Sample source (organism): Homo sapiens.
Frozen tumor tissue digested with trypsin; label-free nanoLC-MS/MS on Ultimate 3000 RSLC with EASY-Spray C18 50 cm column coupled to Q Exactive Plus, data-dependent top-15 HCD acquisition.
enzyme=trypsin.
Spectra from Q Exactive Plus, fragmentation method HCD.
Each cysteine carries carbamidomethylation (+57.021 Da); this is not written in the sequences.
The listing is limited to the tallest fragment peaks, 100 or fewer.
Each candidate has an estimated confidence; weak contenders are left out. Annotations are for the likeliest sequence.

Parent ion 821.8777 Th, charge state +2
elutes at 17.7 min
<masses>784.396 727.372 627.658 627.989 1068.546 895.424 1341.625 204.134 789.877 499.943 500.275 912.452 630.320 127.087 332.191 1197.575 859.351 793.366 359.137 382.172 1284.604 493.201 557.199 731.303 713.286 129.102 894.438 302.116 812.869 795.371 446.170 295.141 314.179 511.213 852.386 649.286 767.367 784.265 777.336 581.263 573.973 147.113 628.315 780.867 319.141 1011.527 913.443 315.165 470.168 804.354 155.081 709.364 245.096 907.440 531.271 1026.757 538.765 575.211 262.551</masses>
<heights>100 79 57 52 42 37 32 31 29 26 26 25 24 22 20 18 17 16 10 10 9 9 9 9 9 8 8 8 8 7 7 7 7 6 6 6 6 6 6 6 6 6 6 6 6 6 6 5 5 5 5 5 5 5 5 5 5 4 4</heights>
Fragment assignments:
m/z 147.113: y(1) +K
m/z 204.134: y(2) +G
m/z 332.191: y(3) +Q
m/z 630.320: y(6) +P[+15.9949]GQ
m/z 727.372: y(7) +P
m/z 784.396: y(8) +G
m/z 912.452: y(9) +Q
m/z 1011.527: y(10) +V
m/z 1068.546: y(11) +G
m/z 1197.575: y(12) +E
m/z 1284.604: y(13) +S
m/z 1341.625: y(14) +G
m/z 793.366: y(16) 2+ +PM[+15.9949]
m/z 155.081: b(2) +GP
m/z 302.116: b(3) +M[+15.9949]
m/z 359.137: b(4) +G
m/z 446.170: b(5) +S
m/z 575.211: b(6) +E
m/z 731.303: b(8) +GV
m/z 859.351: b(9) +Q
m/z 129.102: y(1)-H2O
m/z 314.179: y(3)-H2O
m/z 315.165: y(3)-NH3
m/z 767.367: y(8)-NH3
m/z 895.424: y(9)-NH3
m/z 295.141: b(4)-CH4SO
m/z 382.172: b(5)-CH4SO
m/z 511.213: b(6)-CH4SO
m/z 557.199: b(6)-H2O
m/z 713.286: b(8)-H2O
m/z 852.386: b(10)-CH4SO
m/z 127.087: a(2)
m/z 789.877: parent-CH4SO 2+
m/z 812.869: parent-H2O 2+
m/z 245.096: int PM[+15.9949]
m/z 581.263: int PP[+15.9949]GQQG
Peptide candidates:
1. GPM[+15.9949]GSEGVQGPP[+15.9949]GQQGK | moderate, 70%